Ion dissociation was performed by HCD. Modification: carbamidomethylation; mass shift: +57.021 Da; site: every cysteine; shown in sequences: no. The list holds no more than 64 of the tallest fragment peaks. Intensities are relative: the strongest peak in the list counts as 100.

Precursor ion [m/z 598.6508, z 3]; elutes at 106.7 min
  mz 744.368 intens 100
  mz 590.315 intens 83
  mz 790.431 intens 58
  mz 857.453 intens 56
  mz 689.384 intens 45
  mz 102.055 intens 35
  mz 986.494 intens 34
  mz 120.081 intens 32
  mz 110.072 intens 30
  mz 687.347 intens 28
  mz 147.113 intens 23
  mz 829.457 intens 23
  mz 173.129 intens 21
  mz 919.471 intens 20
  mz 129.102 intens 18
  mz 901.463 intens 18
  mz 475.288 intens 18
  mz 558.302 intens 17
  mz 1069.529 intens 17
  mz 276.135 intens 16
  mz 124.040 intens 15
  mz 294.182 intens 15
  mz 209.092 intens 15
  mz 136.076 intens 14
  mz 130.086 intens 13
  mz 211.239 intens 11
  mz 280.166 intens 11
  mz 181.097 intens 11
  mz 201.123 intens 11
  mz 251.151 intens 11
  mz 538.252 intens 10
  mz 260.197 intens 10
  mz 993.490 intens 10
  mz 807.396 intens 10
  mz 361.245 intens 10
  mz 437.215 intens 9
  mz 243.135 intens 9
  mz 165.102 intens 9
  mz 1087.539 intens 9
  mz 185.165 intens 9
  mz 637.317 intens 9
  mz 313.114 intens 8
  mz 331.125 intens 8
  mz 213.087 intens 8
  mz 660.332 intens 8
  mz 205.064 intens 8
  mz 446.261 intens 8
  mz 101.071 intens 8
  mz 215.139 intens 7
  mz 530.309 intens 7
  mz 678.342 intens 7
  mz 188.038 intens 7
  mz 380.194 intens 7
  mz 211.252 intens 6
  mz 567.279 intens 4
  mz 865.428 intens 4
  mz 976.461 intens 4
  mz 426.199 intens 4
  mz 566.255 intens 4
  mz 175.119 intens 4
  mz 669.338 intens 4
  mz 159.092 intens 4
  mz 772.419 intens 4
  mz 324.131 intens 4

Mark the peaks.
102.055 → a1
110.072 → imm. H
129.102 → y1-H2O
130.086 → y1-NH3
147.113 → y1
173.129 → int. TV-CO
201.123 → int. TV
209.092 → b2-H2O
215.139 → int. TL
243.135 → int. LE
251.151 → int. LH
260.197 → y2
313.114 → int. DNT-H2O
324.131 → int. HEG
331.125 → int. DNT
361.245 → y3
380.194 → int. LHE
437.215 → int. LHEG
475.288 → y4
558.302 → b5-H2O
590.315 → y5
660.332 → b12 2+
669.338 → y12-H2O 2+
678.342 → y12 2+
687.347 → b6-H2O
689.384 → y6
744.368 → b7-H2O
772.419 → y7-H2O
790.431 → y7
857.453 → b8-H2O
901.463 → y8-H2O
919.471 → y8
986.494 → b9-H2O
1087.539 → b10-H2O

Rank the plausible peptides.
EPVLHEGLETVDNTLK 99%

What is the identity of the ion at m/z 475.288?
The peak at m/z 475.288 is y4: the last 4 residues (NTLK), charge 1+.

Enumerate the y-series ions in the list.
y1, y2, y3, y4, y5, y6, y7, y8 and y12.

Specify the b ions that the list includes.
b12.